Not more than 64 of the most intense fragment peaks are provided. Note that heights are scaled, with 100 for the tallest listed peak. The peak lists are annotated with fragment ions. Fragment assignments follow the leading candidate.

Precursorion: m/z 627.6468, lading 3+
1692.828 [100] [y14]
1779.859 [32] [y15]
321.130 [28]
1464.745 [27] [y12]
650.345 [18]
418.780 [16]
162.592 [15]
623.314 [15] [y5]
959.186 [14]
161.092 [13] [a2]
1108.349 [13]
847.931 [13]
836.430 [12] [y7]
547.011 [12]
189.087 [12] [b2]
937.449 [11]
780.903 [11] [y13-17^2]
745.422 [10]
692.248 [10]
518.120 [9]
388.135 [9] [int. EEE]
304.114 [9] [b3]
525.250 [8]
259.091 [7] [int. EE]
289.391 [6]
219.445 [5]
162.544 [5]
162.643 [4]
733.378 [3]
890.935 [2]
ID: TSDLEEELKNVTNNFK
Match confidence: 90%
Alternatives: none
PTMs: none | Theoretical neutral mass: 1879.9163 Da | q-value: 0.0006 | Measured neutral mass: 1879.919 Da

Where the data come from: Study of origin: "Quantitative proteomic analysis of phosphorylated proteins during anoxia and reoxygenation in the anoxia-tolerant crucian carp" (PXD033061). Taxon: Carassius carassius. Sample details: material: brain; extract: phosphopeptides (TiO2 enrichment). Proteolytic enzyme: trypsin. The instrument in this experiment was Q Exactive.